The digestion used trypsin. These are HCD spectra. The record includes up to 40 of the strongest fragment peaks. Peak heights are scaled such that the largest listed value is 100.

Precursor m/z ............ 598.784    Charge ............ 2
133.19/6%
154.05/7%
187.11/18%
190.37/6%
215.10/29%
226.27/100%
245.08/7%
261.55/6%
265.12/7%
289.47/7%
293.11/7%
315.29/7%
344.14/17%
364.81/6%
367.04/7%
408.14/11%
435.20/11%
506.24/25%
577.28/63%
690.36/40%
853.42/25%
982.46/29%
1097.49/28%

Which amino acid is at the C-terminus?
R, that is, arginine.

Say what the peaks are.
187.11: a2, 215.10: b2, 245.08: internal DE, 265.12: internal EY-CO, 293.11: internal EY, 344.14: b3, 408.14: internal DEY, 435.20: y3, 506.24: y4, 577.28: y5, 690.36: y6, 853.42: y7, 982.46: y8, 1097.49: y9

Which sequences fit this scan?
VDEYIAAMER (99%)

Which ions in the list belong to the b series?
b2 and b3.

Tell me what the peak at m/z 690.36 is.
The peak at m/z 690.36 is y6: the last 6 residues (IAAMER), charge 1+.

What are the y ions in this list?
y3, y4, y5, y6, y7, y8 and y9.